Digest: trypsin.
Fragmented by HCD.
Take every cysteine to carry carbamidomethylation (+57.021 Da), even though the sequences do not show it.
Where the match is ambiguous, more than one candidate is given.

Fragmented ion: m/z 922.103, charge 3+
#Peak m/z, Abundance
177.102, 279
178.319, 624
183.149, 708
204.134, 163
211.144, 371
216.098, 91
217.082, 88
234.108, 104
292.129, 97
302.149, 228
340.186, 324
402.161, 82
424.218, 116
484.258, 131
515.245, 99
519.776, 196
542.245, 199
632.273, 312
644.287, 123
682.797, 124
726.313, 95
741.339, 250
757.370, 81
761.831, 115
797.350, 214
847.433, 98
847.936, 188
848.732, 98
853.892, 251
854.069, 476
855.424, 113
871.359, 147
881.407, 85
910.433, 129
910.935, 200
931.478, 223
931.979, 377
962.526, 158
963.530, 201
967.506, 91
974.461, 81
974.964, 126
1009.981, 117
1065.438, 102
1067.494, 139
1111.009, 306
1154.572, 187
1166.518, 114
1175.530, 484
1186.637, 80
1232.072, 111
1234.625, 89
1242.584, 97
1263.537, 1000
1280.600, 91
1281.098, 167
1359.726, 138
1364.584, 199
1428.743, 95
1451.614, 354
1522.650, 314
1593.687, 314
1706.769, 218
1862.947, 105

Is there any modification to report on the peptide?
No modification to report.

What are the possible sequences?
GFPIESDAQILAASTPTGHCESAGYGK (prob. 99%)

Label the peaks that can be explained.
204.134 is y2; 424.218 is y4; 871.359 is y8; 1065.438 is y10; 1263.537 is y12; 632.273 is y12^2; 1364.584 is y13; 682.797 is y13^2; 1451.614 is y14; 726.313 is y14^2; 1522.650 is y15; 761.831 is y15^2; 1593.687 is y16; 797.350 is y16^2; 1706.769 is y17; 853.892 is y17^2; 910.433 is y18^2; 974.461 is y19^2; 1009.981 is y20^2; 1067.494 is y21^2; 1111.009 is y22^2; 1175.530 is y23^2; 1232.072 is y24^2; 1280.600 is y25^2; 854.069 is y25^3; 302.149 is b3; 1166.518 is y23-H2O^2; 1154.572 is b11-NH3; 177.102 is a2; 183.149 is int PI-CO; 211.144 is int PI; 216.098 is int SAG; 217.082 is int ES; 292.129 is int AGY; 340.186 is int PIE; 402.161 is int SDAQ; 542.245 is int PIESD; 910.935 is y18^2 M+1; 974.964 is y19^2 M+1; 1281.098 is y25^2 M+1